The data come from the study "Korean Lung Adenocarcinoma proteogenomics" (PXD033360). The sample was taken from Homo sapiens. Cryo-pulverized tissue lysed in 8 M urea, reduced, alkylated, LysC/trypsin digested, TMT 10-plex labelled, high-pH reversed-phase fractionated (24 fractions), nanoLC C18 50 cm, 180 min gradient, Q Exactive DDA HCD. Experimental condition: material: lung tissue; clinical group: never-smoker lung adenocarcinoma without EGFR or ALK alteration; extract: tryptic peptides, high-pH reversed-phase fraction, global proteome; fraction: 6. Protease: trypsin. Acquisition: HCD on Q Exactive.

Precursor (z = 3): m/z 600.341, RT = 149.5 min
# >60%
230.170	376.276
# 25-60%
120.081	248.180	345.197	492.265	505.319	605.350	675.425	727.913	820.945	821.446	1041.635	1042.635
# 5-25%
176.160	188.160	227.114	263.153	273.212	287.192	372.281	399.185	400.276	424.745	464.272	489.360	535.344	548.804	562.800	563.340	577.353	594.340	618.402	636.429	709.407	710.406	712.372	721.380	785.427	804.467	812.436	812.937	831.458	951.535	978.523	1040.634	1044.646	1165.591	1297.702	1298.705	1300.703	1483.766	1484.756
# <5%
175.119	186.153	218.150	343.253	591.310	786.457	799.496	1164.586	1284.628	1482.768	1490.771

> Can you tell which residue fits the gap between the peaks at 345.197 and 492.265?
The residue mass of phenylalanine (F) is 147.068, which matches the gap of 147.068.

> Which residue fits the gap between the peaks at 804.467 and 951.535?
A residue mass of 147.068, that of phenylalanine (F), matches the observed gap of 147.068.

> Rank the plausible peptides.
(+229.16)-DFISRFEGLEK(+229.16)
Certainty: 0.99

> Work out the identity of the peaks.
376.276 (y1 +K(+229.16)); 505.319 (y2 +E); 618.402 (y3 +L); 675.425 (y4 +G); 804.467 (y5 +E); 951.535 (y6 +F); 727.913 (y10^2+); 345.197 (b1 +(+229.16)-D); 492.265 (b2 +F); 605.350 (b3 +I); 424.745 (b5^2+ +SR); 562.800 (b7^2+ +FE); 591.310 (b8^2+ +G); 712.372 (b10^2+ +LE); 786.457 (y5-H2O); 831.458 (b5-NH3); 978.523 (b6-NH3); 1164.586 (b8-NH3); 464.272 (a2); 577.353 (a3); 594.340 (parent-H2O^3+); 120.081 (imm F); 230.170 (whole tag)

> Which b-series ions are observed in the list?
b1, b2, b3, b5, b7, b8 and b10.

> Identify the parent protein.
Glutathione S-transferase Mu 4 (GSTM4, Q03013), residues 183 to 193 (shared; other genes: 2).

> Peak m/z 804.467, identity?
The signal at m/z 804.467 corresponds to y5, namely the last 5 residues (EGLEK), charge 1+.

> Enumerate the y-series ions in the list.
y1, y2, y3, y4, y5, y6 and y10.